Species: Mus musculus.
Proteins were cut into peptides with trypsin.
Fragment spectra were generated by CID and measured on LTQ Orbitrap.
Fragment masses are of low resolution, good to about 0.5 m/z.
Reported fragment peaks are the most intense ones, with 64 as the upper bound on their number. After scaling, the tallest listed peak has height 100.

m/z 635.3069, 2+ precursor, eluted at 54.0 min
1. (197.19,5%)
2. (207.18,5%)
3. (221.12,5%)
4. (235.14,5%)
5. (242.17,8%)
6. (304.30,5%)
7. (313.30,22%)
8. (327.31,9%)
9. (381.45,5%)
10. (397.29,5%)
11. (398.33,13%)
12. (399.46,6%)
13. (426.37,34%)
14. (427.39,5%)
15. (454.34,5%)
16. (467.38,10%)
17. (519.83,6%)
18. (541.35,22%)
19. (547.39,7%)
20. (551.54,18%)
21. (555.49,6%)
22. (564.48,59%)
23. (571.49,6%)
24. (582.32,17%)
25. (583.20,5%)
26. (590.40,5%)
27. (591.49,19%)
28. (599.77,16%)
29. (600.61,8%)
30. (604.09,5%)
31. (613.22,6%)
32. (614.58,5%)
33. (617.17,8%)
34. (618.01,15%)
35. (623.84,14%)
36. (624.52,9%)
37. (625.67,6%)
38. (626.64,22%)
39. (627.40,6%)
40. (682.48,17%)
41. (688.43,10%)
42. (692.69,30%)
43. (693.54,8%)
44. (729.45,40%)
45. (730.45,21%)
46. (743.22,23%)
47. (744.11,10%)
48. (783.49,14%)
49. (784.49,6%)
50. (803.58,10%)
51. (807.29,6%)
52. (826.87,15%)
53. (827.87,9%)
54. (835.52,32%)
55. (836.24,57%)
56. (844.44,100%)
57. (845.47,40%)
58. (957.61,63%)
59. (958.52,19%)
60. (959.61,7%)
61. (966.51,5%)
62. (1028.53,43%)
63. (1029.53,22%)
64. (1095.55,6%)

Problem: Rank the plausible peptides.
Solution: AAVALDFDYER (confident, 99%)

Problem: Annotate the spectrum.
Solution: 304.30 is y2+, 467.38 is y3+, 582.32 is y4+, 729.45 is y5+, 844.44 is y6+, 957.61 is y7+, 1028.53 is y8+, 564.48 is y9++, 242.17 is b3+, 313.30 is b4+, 426.37 is b5+, 541.35 is b6+, 688.43 is b7+, 803.58 is b8+, 966.51 is b9+, 1095.55 is b10+, 398.33 is a5+, 626.64 is prec-H2O++, 427.39 is b5+ iso1, 583.20 is y4+ iso1, 730.45 is y5+ iso1, 845.47 is y6+ iso1, 958.52 is y7+ iso1, 1029.53 is y8+ iso1

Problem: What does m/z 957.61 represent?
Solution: Identity of m/z 957.61: y7+ - the last 7 residues (LDFDYER), charge 1+.

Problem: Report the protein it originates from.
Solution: Sortilin-related receptor (Sorl1, O88307), residues 789 to 799.